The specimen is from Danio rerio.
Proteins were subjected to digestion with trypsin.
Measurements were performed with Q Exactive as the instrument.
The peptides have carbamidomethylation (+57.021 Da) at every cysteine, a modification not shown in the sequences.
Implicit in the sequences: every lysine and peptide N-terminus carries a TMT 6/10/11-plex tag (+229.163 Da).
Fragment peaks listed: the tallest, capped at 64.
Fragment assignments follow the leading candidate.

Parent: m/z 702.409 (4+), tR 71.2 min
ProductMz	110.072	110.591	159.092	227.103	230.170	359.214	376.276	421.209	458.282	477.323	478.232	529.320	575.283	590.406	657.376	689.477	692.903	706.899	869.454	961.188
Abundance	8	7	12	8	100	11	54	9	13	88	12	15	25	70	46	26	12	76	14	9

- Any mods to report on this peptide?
  Negative.

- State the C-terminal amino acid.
  K = lysine.

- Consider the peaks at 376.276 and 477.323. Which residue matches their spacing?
  The difference is 101.047, which corresponds to threonine (T), residue mass 101.048.

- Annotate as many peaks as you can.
  376.276	y1
477.323	y2
590.406	y3
689.477	y4
359.214	b1
458.282	b2
529.320	b3
657.376	b4
869.454	b6
706.899	b8^2+
227.103	internal PE
421.209	internal PPPE
159.092	Imm-W
230.170	cleaved tag

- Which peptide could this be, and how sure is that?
  EVAQPDWKPPPEATLVLTK [confident]